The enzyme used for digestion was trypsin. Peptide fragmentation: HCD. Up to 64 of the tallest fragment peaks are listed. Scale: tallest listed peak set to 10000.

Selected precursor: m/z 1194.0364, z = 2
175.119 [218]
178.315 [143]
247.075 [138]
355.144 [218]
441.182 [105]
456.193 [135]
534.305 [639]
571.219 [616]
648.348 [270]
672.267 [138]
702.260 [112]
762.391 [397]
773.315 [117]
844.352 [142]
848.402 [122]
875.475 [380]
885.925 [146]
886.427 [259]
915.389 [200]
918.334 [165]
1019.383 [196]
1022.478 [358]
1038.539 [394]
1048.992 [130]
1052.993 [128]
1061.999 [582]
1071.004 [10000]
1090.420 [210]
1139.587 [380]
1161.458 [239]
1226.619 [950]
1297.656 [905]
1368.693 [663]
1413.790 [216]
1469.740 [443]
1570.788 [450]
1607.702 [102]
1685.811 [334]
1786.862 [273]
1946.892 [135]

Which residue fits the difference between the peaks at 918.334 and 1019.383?
Taking the difference yields 101.049, in agreement with threonine (T), residue mass 101.048.

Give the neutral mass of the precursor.
2386.058 Da, the result of (m/z minus 1.00728) times 2.

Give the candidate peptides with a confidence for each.
MDPPC(+57.02)TN(+0.98)TTAASTYLNNPYVR
Match probability: 99%

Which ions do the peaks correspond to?
175.119 y1 | 247.075 b2 | 355.144 internal-PPC(+57.02) | 441.182 b4 | 456.193 internal-PPC(+57.02)T | 534.305 y4 | 571.219 internal-PPC(+57.02)TN(+0.98) | 648.348 y5 | 672.267 internal-PPC(+57.02)TN(+0.98)T | 702.260 b6 | 762.391 y6 | 875.475 y7 | 918.334 b8 | 1019.383 b9 | 1022.478 y18²⁺ | 1038.539 y8 | 1061.999 y19-H2O²⁺ | 1071.004 y19²⁺ | 1090.420 b10 | 1139.587 y9 | 1161.458 b11 | 1226.619 y10 | 1297.656 y11 | 1368.693 y12 | 1469.740 y13 | 1570.788 y14 | 1685.811 y15 | 1786.862 y16 | 1946.892 y17

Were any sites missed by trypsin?
No missed cleavages.